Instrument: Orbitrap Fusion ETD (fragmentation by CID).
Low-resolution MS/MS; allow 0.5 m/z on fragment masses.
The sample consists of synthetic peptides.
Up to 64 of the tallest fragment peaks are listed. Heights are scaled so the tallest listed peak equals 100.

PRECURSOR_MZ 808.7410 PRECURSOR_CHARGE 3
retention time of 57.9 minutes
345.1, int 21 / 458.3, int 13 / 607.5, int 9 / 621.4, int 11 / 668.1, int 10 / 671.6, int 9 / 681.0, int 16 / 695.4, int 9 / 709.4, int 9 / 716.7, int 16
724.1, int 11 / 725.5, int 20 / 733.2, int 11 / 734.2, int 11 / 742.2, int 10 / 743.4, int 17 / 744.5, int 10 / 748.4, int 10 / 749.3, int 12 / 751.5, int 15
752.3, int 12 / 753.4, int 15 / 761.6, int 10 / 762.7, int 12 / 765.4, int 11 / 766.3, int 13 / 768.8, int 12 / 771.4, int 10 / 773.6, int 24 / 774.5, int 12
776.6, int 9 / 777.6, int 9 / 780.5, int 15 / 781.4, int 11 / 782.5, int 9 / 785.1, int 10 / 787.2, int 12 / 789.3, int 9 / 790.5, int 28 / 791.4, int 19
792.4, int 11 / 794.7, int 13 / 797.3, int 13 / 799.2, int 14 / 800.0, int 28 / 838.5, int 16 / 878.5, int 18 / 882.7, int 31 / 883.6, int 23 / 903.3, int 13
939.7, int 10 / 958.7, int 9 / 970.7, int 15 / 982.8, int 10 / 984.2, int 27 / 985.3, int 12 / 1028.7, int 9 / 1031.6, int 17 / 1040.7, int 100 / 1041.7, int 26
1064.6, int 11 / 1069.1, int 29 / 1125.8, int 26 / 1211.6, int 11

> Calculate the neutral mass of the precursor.
The calculation (m/z − 1.00728) × 3 returns 2423.201 Da.

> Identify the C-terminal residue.
Residue: arginine (R).

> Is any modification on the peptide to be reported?
No.

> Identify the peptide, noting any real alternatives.
GVHAYPSGSPFLFWEQYLGLR
P(correct): 99%
Runners-up: none found

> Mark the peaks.
345.1 is y3; 458.3 is y4; 621.4 is y5; 749.3 is y6; 878.5 is y7; 1064.6 is y8; 1211.6 is y9; 785.1 is y12²⁺; 607.5 is b12²⁺; 681.0 is b13²⁺; 984.2 is b17²⁺; 1040.7 is b18²⁺; 1069.1 is b19²⁺; 838.5 is b15²⁺ or b9-H2O; 1125.8 is b20²⁺ or y19-H2O²⁺

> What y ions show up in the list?
y3, y4, y5, y6, y7, y8, y9 and y12.

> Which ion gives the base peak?
Ion b18²⁺ is the peak at m/z 1040.7: the first 18 residues (GVHAYPSGSPFLFWEQYL), charge 2+.

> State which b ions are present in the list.
b12, b13, b17, b18 and b19.

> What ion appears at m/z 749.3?
The m/z 749.3 peak is y6, meaning the last 6 residues (QYLGLR), charge 1+.